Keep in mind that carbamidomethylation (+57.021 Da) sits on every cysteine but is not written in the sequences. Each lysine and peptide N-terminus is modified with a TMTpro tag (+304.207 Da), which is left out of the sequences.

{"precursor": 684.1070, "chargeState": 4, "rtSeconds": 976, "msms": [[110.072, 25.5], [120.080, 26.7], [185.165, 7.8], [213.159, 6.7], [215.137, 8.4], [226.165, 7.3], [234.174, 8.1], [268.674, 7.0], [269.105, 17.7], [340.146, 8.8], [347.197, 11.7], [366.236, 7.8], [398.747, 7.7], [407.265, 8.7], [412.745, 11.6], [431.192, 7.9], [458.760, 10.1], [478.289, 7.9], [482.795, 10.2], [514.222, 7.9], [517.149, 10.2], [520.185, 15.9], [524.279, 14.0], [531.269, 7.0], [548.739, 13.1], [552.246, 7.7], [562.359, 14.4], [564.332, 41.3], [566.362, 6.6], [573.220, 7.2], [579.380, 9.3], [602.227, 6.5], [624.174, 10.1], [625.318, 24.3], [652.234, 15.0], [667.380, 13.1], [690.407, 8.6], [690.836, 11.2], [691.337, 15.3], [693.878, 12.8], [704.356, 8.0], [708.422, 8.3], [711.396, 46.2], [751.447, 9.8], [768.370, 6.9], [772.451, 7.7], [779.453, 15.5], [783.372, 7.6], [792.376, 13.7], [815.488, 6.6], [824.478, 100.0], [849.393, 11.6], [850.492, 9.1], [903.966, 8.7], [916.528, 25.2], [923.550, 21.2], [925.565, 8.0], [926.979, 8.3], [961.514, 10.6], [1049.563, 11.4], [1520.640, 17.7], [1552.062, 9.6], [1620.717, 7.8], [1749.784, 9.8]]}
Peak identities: 226.165 is y1 2+ | 579.380 is y2 | 708.422 is y3 | 779.453 is y4 | 916.528 is y5 | 458.760 is y5 2+ | 524.279 is y6 2+ | 625.318 is y8 2+ | 690.836 is y9 2+ | 849.393 is y12 2+ | 564.332 is b3 | 711.396 is b4 | 824.478 is b5 | 923.550 is b6 | 562.359 is y2-NH3 | 690.407 is y3-H2O | 783.372 is y11-NH3 2+ | 185.165 is int IV-CO | 213.159 is int IV | 269.105 is int MH | 340.146 is int MHA | 431.192 is int IDAM | 110.072 is immonium H | 120.080 is immonium F | 691.337 is y9 2+ isotope
Best match: TGTFIVIDAMMAMMHAEQK, probability 0.99
Modifications: only the fixed ones; Elemental formula: C107[13C]14H199N25[15N]4O33S4; Monoisotopic mass: 2732.4019 Da; Explained intensity: 57%; Backbone bonds with an ion: 13 of 18; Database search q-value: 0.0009; Protein: Receptor-type tyrosine-protein phosphatase epsilon (PTPRE, P23469); Position in protein: 342-360; Species: Homo sapiens; Measured neutral mass: 2732.399 Da

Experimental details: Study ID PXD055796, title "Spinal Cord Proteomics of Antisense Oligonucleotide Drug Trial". Taxonomy: Homo sapiens. Proteins were proteolysed with trypsin. MS2 spectra: HCD, acquired on Orbitrap Astral.